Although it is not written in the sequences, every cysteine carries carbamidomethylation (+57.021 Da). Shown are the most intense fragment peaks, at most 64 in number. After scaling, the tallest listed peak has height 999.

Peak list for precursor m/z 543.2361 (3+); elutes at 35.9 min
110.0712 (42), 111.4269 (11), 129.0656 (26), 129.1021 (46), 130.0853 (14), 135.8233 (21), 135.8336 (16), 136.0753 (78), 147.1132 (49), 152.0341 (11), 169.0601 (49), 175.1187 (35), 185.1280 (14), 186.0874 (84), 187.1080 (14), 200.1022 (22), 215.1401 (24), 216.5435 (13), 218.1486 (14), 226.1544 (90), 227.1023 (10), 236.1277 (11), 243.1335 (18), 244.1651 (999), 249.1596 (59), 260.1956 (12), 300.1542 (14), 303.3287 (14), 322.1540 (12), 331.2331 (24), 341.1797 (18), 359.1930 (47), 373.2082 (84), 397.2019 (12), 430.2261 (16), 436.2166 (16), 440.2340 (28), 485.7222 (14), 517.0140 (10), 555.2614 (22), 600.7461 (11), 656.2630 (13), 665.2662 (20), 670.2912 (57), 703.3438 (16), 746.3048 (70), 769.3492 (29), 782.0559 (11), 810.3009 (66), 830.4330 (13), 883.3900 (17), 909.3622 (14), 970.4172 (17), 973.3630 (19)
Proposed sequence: GQLEDDSNVDDQHR 99%
Elemental formula: C63H98N22O29; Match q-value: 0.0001
Fragment matches:
- 110.07: H immonium
- 169.06: b2-NH3
- 175.12: y1
- 186.09: b2
- 440.23: y3
- 485.72: y8²⁺
- 555.26: y4
- 600.75: y10²⁺
- 656.26: y11-H2O²⁺
- 665.27: y11²⁺
- 670.29: y5
- 769.35: y6
- 883.39: y7
- 970.42: y8

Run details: For digestion, trypsin was used. Fragmentation type: HCD.